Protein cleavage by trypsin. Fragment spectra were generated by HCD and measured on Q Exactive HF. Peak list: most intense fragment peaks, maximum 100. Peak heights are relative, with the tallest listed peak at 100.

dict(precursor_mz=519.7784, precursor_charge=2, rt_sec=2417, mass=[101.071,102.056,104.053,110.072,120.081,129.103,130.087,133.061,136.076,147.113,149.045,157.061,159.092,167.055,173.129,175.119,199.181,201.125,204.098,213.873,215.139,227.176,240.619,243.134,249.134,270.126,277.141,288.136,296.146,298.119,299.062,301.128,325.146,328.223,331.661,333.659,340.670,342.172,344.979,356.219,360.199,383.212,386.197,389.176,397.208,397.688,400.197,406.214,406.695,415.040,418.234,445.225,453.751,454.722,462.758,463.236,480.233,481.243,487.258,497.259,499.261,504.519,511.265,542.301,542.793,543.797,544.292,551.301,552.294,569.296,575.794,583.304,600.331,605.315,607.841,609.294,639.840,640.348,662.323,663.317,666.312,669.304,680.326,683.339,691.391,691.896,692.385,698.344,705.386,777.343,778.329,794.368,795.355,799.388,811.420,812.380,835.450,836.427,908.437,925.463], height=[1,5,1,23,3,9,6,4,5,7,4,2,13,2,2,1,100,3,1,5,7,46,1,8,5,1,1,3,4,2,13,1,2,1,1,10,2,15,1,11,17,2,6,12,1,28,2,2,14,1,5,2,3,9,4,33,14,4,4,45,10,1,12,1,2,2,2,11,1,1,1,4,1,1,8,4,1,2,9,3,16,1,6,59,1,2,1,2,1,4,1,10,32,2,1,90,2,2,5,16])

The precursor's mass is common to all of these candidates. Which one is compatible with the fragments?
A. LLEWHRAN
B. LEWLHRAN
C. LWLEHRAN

A fits best. How many b and y ions does each candidate match? 17 for A, 12 for B and 11 for C.

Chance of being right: 99%
Interpreted peaks: 102.056 [imm. E], 110.072 [imm. H], 133.061 [y1], 159.092 [imm. W], 199.181 [a2], 204.098 [y2], 215.139 [LE-CO internal], 227.176 [b2], 240.619 [y4-NH3^2], 243.134 [LE internal], 249.134 [y4^2], 328.223 [a3], 333.659 [y5-NH3^2], 342.172 [y5^2], 356.219 [b3], 360.199 [y3], 397.688 [y6-H2O^2], 406.695 [y6^2], 418.234 [b6^2], 453.751 [b7^2], 454.722 [y7-NH3^2], 463.236 [y7^2], 480.233 [y4-NH3], 497.259 [y4], 511.265 [p-NH3^2], 542.301 [b4], 609.294 [EWHR internal], 666.312 [y5-NH3], 683.339 [y5], 794.368 [y6-H2O], 795.355 [y6-NH3], 812.380 [y6], 835.450 [b6], 908.437 [y7-NH3], 925.463 [y7]